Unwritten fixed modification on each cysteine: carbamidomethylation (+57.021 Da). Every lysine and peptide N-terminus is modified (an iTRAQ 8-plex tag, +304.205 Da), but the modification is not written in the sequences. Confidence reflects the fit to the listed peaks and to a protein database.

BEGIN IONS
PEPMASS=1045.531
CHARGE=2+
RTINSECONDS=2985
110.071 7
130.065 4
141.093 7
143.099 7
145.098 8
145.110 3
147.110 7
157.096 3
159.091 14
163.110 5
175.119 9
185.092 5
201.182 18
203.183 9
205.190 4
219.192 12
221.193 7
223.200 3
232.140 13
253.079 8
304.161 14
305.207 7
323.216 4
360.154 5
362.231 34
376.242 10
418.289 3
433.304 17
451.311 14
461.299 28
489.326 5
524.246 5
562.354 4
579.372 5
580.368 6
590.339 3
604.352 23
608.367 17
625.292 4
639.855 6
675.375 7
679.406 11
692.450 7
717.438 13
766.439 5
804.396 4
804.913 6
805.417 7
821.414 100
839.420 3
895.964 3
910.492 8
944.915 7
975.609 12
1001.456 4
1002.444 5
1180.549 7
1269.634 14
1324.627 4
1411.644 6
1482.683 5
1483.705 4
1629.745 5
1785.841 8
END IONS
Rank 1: GVFASGSPFDPVTYEGR
Estimated confidence: confident, 99%
Modified residues: only the fixed ones | Molecular formula: C88[13C]7H140N23[15N]O29 | Monoisotopic mass: 2089.0423 Da | Share of listed intensity explained: 51% | Bond coverage: 11 of 16 | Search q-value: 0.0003 | Source protein: Malic enzyme (C7M84_009761, A0A423T5V2) | Location: 485-501 | Organism: Penaeus vannamei | Observed mass: 2089.047 Da | Residues the ladder does not order: G6-S7, P8-D10, P11-V12, Y14-E15
What each peak is: internal SP-CO 157.10, y1 175.12, internal SP 185.09, y2 232.14, internal PFD 360.15, b1 362.23, a2 433.30, b2 461.30, y4 524.25, a3 580.37, b3 608.37, y5 625.29, b4 679.41, b5 766.44, y7-NH3 804.40, y7 821.41, b7 910.49, y10 1180.55, b10 1269.63, y12 1324.63, y13 1411.64, y14 1482.68, y15 1629.75

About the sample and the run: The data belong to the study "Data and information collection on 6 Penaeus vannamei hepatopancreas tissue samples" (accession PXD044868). Species sampled: Penaeus vannamei. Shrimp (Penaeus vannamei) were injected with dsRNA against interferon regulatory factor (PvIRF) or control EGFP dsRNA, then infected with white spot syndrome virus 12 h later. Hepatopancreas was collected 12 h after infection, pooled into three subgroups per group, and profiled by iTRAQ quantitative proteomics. Sample conditions: material: hepatopancreas; treatment: white spot syndrome virus infection; time: 12 h post infection. Digestion enzyme: trypsin. Analysis was carried out on Q Exactive HF.